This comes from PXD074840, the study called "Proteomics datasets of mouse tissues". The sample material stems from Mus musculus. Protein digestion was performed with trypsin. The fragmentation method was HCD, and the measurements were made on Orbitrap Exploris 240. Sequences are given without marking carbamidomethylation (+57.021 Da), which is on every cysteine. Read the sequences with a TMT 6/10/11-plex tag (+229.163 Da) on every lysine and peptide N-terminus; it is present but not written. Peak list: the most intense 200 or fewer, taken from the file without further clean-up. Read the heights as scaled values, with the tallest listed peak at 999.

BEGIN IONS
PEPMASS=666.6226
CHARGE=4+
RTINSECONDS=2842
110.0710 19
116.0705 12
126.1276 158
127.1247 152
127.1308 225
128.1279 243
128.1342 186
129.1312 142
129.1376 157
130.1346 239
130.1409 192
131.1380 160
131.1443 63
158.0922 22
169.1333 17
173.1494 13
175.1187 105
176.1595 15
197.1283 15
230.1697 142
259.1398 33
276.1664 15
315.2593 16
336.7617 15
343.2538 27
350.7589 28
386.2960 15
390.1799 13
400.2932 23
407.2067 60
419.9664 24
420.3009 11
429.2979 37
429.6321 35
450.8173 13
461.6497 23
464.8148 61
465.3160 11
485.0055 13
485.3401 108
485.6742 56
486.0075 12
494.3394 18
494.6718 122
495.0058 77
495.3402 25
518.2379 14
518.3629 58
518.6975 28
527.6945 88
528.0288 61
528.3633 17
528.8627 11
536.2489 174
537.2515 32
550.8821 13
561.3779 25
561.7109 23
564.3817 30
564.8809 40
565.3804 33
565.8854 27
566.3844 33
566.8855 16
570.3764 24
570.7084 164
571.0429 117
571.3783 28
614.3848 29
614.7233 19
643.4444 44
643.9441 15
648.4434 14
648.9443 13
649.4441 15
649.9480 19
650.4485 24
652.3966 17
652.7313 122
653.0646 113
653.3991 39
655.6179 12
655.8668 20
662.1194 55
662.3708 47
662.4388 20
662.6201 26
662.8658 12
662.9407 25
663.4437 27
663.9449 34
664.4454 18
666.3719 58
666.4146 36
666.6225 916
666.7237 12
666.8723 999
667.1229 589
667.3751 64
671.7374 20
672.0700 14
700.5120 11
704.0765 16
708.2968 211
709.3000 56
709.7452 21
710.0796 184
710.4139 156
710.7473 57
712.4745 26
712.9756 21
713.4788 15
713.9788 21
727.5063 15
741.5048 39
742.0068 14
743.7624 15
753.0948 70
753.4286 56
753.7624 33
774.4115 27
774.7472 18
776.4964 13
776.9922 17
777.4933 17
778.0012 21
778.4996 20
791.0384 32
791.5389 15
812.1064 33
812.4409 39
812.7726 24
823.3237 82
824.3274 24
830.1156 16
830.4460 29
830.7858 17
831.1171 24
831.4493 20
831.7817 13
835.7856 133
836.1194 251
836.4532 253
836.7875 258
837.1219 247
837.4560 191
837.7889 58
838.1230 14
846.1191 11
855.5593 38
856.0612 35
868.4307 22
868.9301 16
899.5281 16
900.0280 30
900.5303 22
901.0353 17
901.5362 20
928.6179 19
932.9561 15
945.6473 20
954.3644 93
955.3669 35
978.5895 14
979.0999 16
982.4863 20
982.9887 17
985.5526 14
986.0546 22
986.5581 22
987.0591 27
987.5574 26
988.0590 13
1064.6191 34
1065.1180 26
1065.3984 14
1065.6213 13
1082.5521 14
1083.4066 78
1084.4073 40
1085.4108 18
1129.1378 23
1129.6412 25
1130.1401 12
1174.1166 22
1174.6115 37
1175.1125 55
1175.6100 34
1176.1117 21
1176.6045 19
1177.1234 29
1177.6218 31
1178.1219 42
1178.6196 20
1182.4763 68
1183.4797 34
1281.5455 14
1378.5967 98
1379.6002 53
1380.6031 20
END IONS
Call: IKVEKPVVEMDGDEMTR
Reliability: confident, 99%
Formula: C107[13C]12H202N25[15N]3O35S2
Precursor error: -1.1 ppm
Share of listed intensity explained: 71%
Bonds covered: 16 of 16
Protein: Isocitrate dehydrogenase [NADP], mitochondrial (Idh2, P54071)
Organism: Mus musculus
Order not shown by the fragments: none
Explained peaks: y1 = 175.1187, y2 = 276.1664, y3 = 407.2067, y4 = 536.2489, y6 = 708.2968, y7 = 823.3237, y8 = 954.3644, y9 = 1083.4066, y10 = 1182.4763, y11 = 1281.5455, y12 = 1378.5967, y13++ = 868.4307, y14++ = 932.9561, y15++ = 982.4863, y16+++ = 774.4115, b1 = 343.2538, b2 = 700.5120, b2++ = 350.7589, b3++ = 400.2932, b4 = 928.6179, b4++ = 464.8148, b5++ = 643.4444, b5+++ = 429.2979, b6+++ = 461.6497, b7++ = 741.5048, b7+++ = 494.6718, b8++ = 791.0384, b8+++ = 527.6945, b9++ = 855.5593, b9+++ = 570.7084, b10+++ = 614.3848, b11++ = 978.5895, b11+++ = 652.7313, b12+++ = 671.7374, b13++ = 1064.6191, b13+++ = 710.0796, b14++ = 1129.1378, b14+++ = 753.0948, y1-NH3 = 158.0922, y2-NH3 = 259.1398, y3-NH3 = 390.1799, y4-H2O = 518.2379, y9-H2O = 1065.3984, a1 = 315.2593, precursor-H2O++++ = 662.1194, precursor-NH3++++ = 662.3708, precursor++++ = 666.6225, int(PV-CO) = 169.1333, int(PV) = 197.1283, cleaved tag = 230.1697, tag reporter = 126.1276, tag reporter = 127.1247, tag reporter = 127.1308, tag reporter = 128.1279, tag reporter = 128.1342, tag reporter = 129.1312, tag reporter = 129.1376, tag reporter = 130.1346, tag reporter = 130.1409, tag reporter = 131.1380, tag reporter = 131.1443, b5+++ isotope = 429.6321, b4++ isotope = 465.3160, b7+++ isotope = 495.0058, b7+++ 2nd isotope = 495.3402, b8+++ isotope = 528.0288, b8+++ 2nd isotope = 528.3633, y4 isotope = 537.2515, b9+++ isotope = 571.0429, b9+++ 2nd isotope = 571.3783, b10+++ isotope = 614.7233, b5++ isotope = 643.9441, b11+++ isotope = 653.0646, b11+++ 2nd isotope = 653.3991, precursor-NH3++++ isotope = 662.6201, precursor-NH3++++ 2nd isotope = 662.8658, precursor++++ isotope = 666.8723, precursor++++ 2nd isotope = 667.1229, precursor++++ 3rd isotope = 667.3751, b12+++ isotope = 672.0700, y6 isotope = 709.3000, b13+++ isotope = 710.4139, b13+++ 2nd isotope = 710.7473, b7++ isotope = 742.0068, b14+++ isotope = 753.4286, b14+++ 2nd isotope = 753.7624, y16+++ isotope = 774.7472, b8++ isotope = 791.5389, y7 isotope = 824.3274, b9++ isotope = 856.0612, y13++ isotope = 868.9301, y8 isotope = 955.3669, b11++ isotope = 979.0999, y15++ isotope = 982.9887, b13++ isotope = 1065.1180, b13++ 2nd isotope = 1065.6213, y9 isotope = 1084.4073, y9 2nd isotope = 1085.4108, b14++ isotope = 1129.6412, b14++ 2nd isotope = 1130.1401, y10 isotope = 1183.4797, y12 isotope = 1379.6002, y12 2nd isotope = 1380.6031